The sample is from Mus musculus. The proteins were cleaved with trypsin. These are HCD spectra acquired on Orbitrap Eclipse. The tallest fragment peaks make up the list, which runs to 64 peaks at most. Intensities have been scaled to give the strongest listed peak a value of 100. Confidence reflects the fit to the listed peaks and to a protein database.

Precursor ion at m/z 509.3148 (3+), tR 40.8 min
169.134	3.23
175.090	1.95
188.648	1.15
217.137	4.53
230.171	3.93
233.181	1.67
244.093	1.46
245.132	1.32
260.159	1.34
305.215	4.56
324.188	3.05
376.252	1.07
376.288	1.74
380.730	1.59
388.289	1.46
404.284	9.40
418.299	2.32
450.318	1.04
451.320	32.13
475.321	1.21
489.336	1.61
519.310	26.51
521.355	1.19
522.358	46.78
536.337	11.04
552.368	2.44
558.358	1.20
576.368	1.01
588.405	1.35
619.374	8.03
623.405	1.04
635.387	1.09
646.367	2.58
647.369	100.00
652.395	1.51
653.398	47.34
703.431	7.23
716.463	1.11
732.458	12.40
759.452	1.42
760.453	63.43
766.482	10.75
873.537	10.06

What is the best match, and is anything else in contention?
(tmtpro)-VDQIIMAK(tmtpro) (0.99)

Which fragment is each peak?
int. IM-CO at 217.137, int. DQ at 244.093, int. IM at 245.132, intact tag at 305.215, a1+ at 376.288, b1+ at 404.284, y1+ at 451.320, b2+ at 519.310, y2+ at 522.358, a3+ at 619.374, y3-H2O+ at 635.387, b3+ at 647.369, y3+ at 653.398, a4+ at 732.458, b4+ at 760.453, y4+ at 766.482, b5+ at 873.537

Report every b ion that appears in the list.
b1, b2, b3, b4 and b5.